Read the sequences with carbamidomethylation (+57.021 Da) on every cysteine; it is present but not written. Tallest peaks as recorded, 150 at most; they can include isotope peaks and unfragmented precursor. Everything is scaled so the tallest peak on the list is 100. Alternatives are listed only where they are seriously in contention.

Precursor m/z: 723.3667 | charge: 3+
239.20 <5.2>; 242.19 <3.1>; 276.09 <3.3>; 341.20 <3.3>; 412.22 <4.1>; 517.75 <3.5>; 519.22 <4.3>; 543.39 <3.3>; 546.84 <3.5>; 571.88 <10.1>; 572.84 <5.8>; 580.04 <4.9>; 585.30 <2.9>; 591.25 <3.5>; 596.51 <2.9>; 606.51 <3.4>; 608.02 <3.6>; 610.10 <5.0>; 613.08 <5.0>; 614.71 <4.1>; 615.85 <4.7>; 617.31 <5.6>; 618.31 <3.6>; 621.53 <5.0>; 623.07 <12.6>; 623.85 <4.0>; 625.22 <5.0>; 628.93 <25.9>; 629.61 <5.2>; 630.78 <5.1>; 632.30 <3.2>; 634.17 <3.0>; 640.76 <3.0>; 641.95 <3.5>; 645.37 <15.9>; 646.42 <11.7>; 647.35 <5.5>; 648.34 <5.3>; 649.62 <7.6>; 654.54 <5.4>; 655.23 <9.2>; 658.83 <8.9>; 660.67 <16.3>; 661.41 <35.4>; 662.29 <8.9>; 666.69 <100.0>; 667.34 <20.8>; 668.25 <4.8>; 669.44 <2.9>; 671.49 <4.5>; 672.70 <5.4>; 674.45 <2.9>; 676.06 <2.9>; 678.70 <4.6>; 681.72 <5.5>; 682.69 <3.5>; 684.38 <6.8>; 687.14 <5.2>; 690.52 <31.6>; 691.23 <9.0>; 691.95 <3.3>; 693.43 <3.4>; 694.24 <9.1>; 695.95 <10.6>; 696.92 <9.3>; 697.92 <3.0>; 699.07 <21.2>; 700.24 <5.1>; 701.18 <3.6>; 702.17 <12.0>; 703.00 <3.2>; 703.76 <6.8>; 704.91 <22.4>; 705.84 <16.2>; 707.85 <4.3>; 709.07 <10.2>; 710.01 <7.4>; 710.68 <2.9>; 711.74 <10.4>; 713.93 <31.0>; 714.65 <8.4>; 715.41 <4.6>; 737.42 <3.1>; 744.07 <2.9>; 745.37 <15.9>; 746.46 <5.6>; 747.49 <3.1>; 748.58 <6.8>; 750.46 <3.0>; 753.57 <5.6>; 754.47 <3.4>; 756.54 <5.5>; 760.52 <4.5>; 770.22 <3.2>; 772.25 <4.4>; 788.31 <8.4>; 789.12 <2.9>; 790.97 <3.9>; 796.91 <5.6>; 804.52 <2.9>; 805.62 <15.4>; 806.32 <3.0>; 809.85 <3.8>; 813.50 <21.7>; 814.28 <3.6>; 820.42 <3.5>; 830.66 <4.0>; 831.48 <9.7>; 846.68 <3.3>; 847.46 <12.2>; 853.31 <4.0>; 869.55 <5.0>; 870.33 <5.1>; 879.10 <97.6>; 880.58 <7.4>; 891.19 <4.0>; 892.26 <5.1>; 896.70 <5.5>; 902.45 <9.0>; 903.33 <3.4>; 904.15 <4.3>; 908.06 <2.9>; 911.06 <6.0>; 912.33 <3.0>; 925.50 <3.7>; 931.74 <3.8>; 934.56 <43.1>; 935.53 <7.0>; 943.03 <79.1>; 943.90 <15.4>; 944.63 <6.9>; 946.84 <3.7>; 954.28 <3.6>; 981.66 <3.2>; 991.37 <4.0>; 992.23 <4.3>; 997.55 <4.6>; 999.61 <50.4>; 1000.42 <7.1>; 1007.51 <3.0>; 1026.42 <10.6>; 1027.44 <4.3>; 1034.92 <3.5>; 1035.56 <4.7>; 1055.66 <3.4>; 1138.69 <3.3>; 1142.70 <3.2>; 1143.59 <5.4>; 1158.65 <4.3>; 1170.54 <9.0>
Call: VAIQMNDTHPTLSVPELM[Oxidation]R
How sure: 0.98
Formula: C92H154N26O30S2
Calculated monoisotopic mass: 2167.0766 Da
Mass error: +0.8 ppm
Intensity explained: 38%
Cleavages seen: 9 of 18
Protein: Alpha-1,4 glucan phosphorylase (KP509_11G073600, A0A8T2TR40)
Position in protein: 403-421
Taxon: Ceratopteris richardii
Order not shown by the fragments: N6-D7, T8-H9, P10-L12, V14-R19
Matched peaks: 666.69 y17(3+); 879.10 y15(2+); 943.03 y16(2+); 999.61 y17(2+); 661.41 y5 or b12(2+); 690.52 y18(3+); 704.91 b13(2+); 813.50 y14(2+); 699.07 y12(2+); 745.37 b14-H2O(2+); 847.46 y7; 695.95 b13-H2O(2+); 1158.65 y10; 412.22 b4; 543.39 b5

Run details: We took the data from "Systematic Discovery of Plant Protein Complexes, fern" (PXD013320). The sample under study is from Ceratopteris richardii. Experimental condition: run type: fraction series; material: frond extract; extract: native extract, size exclusion chromatography. Proteins were subjected to digestion with trypsin. The instrument in this experiment was Orbitrap Fusion. Fragment masses are of low resolution, good to about 0.5 m/z.